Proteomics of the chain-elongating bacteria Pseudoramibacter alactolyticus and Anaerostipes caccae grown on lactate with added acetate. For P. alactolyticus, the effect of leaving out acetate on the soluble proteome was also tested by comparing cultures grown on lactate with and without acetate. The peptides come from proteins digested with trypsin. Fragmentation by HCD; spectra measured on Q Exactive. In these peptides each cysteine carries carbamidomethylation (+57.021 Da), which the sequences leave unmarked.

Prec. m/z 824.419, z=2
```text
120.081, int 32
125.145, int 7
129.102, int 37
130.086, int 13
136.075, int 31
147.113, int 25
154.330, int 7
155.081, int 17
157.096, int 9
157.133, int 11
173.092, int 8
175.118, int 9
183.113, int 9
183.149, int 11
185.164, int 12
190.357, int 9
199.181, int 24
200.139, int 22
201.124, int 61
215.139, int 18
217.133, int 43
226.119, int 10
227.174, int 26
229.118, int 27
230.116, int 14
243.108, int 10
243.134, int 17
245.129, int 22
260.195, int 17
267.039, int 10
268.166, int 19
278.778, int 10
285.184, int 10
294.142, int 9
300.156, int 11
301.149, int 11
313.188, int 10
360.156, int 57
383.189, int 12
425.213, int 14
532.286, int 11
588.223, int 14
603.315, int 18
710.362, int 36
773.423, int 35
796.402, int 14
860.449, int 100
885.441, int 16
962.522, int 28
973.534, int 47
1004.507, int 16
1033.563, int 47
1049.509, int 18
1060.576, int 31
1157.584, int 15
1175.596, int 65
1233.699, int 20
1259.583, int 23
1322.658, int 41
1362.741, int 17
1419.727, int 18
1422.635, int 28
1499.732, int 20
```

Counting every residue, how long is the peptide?
Number of residues: 15.

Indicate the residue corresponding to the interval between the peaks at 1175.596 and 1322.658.
It works out to 147.062, which fits phenylalanine (F) (residue mass 147.068).

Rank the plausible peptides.
DLPFDSISGLEEAVR
Confidence in the match: firm, 99%

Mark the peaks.
860.449 [y8], 1175.596 [y11], 201.124 [a2], 360.156 [int PFD], 973.534 [y9], 1322.658 [y12], 710.362 [y13++], 773.423 [y7], 120.081 [F immonium], 1060.576 [y10], 229.118 [b2], 1419.727 [y13], 603.315 [y5], 1157.584 [y11-H2O], 300.156 [int GLE], 175.118 [y1]